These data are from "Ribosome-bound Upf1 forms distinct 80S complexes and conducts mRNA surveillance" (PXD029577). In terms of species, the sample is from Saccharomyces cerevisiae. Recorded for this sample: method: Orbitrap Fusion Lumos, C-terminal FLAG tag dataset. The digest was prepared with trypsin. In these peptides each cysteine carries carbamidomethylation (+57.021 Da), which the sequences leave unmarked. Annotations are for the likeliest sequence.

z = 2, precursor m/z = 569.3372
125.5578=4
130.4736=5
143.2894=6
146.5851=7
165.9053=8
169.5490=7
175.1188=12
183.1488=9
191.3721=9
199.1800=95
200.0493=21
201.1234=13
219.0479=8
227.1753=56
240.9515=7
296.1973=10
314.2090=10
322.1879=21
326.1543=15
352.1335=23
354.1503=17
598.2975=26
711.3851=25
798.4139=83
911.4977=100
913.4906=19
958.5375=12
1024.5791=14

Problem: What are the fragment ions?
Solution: y1 175.1188, a2 199.1800, LS internal 201.1234, b2 227.1753, LLS-H2O internal 296.1973, LLS internal 314.2090, y2 322.1879, y4 598.2975, y5 711.3851, y6 798.4139, y7 911.4977, y8 1024.5791

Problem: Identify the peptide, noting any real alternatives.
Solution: LLLSLFEFR
Estimated confidence: very high
Not ruled out: none found